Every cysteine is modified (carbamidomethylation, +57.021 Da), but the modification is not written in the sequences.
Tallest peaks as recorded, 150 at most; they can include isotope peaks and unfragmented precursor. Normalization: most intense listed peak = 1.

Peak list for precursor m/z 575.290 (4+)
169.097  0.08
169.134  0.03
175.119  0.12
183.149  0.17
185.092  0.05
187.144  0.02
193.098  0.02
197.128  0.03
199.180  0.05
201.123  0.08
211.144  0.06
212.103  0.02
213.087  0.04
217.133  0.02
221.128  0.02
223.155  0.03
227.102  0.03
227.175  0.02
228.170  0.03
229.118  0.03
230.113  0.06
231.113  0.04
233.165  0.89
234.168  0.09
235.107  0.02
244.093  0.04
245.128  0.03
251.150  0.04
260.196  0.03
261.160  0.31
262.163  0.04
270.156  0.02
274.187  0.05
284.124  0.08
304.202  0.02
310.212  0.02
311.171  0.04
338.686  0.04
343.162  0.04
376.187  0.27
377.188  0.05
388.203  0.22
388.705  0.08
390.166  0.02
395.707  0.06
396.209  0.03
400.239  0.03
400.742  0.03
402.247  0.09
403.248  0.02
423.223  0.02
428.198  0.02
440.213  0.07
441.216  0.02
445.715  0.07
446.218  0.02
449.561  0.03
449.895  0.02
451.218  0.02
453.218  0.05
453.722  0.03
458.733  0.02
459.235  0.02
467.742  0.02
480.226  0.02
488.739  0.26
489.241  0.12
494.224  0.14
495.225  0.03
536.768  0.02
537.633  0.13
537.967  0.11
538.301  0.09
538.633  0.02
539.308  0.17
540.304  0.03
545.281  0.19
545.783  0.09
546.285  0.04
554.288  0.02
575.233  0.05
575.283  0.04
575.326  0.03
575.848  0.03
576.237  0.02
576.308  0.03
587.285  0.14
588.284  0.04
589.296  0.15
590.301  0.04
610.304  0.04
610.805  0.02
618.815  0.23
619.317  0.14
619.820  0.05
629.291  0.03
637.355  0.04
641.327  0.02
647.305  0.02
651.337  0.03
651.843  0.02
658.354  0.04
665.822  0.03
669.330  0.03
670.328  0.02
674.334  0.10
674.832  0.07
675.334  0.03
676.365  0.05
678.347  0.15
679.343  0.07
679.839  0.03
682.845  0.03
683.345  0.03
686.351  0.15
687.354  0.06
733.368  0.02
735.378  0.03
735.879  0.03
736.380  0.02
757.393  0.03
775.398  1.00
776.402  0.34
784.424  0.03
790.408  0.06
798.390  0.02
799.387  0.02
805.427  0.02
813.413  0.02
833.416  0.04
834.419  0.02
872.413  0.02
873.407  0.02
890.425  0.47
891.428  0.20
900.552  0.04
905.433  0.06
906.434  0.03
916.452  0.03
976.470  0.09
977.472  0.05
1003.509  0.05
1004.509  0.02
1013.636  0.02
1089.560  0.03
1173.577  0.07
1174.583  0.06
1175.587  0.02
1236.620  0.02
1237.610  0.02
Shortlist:
* FPVNEVFTQFLADNHHQVR, probability 0.99
Chemical formula: C105H152N30O29
Calculated mass: 2297.1341 Da
Cleavages seen: 15 of 18
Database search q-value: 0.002
From protein: Serine-protein kinase ATM (ATM, Q13315)
Observed mass: 2297.131 Da
Specificity: one end was not made by the enzyme
Order not shown by the fragments: F1-P2, V3-E5
Annotated peaks: y1 at 175.119, a2 at 217.133, b2 at 245.128, y4^2 at 270.156, y2 at 274.187, internal PVN at 311.171, y5^2 at 338.686, internal VNE at 343.162, internal EVF at 376.187, internal EVF M+1 at 377.188, y6^2 at 395.707, y6^2 M+1 at 396.209, y3 at 402.247, y3 M+1 at 403.248, internal PVNE at 440.213, internal PVNE M+1 at 441.216, y7^2 at 453.218, y7^2 M+1 at 453.722, y8-17^2 at 480.226, y8^2 at 488.739, y8^2 M+1 at 489.241, y9-17^2 at 536.768, y4 at 539.308, y9^2 at 545.281, y9^2 M+1 at 545.783, y9^2 M+2 at 546.285, b5 at 587.285, b5 M+1 at 588.284, y10-17^2 at 610.304, y10-17^2 M+1 at 610.805, y10^2 at 618.815, y10^2 M+1 at 619.317, y10^2 M+2 at 619.820, a6 at 658.354, b6-17 at 669.330, b6-17 M+1 at 670.328, y11-17^2 at 674.334, y11-17^2 M+1 at 674.832, y11-17^2 M+2 at 675.334, y5 at 676.365, y11^2 at 682.845, y11^2 M+1 at 683.345, b6 at 686.351, b6 M+1 at 687.354, y12^2 at 733.368, y6 at 790.408, y13-17^2 at 798.390, a7 at 805.427, b7 at 833.416, b7 M+1 at 834.419, y7 at 905.433, y7 M+1 at 906.434, b8-18 at 916.452, y8 at 976.470, y8 M+1 at 977.472, y9 at 1089.560, y10 at 1236.620

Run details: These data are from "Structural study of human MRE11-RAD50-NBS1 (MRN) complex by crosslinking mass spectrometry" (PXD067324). Sample organism: Homo sapiens. Crosslinking mass spectrometry of purified recombinant human MRE11-RAD50-NBS1 (MRN) complex bound to DNA in the presence of ATM, to support cryo-EM structural models of DNA end sensing. One crosslinked gel sample was injected twice with two stepped collision energy settings. The sample: material: purified recombinant MRN complex with ATM and DNA; strain: Expi293F (expression host); treatment: BS3 crosslinking with 80 bp dsDNA, ATP and ATM; extract: in-gel trypsin digest. Protease for the digest: trypsin. Spectra from Orbitrap Exploris 480. Charge deconvolution was applied to those fragments whose charge was readable.